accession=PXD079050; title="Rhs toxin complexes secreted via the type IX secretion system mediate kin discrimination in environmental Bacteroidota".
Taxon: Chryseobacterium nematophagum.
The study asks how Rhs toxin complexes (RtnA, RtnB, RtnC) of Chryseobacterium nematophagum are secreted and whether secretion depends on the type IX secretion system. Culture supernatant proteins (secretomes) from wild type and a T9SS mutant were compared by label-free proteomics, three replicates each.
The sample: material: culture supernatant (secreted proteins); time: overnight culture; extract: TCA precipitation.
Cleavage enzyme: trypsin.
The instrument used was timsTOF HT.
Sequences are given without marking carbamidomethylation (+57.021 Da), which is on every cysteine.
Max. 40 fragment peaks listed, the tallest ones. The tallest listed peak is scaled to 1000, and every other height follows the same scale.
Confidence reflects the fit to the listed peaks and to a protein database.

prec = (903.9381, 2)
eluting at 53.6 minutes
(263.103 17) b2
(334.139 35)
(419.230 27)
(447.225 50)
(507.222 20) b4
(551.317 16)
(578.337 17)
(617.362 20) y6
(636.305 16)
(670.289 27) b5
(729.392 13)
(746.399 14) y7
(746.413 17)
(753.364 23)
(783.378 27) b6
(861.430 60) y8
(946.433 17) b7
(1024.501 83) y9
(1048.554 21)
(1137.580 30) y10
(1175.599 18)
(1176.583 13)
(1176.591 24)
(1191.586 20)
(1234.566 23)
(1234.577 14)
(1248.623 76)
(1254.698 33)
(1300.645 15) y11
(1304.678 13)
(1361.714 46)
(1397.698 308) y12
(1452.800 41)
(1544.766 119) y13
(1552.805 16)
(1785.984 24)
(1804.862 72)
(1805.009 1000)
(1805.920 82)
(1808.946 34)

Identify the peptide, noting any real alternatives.
FDFPYLYDESQAIAK [secure, 99%]
Likely co-fragmented peptide: FDAIIAEDNQIFNIGK/2 at m/z 904.47, with b3 = 334.139 | b4 = 447.225 | y11 = 1248.623 | y12 = 1361.714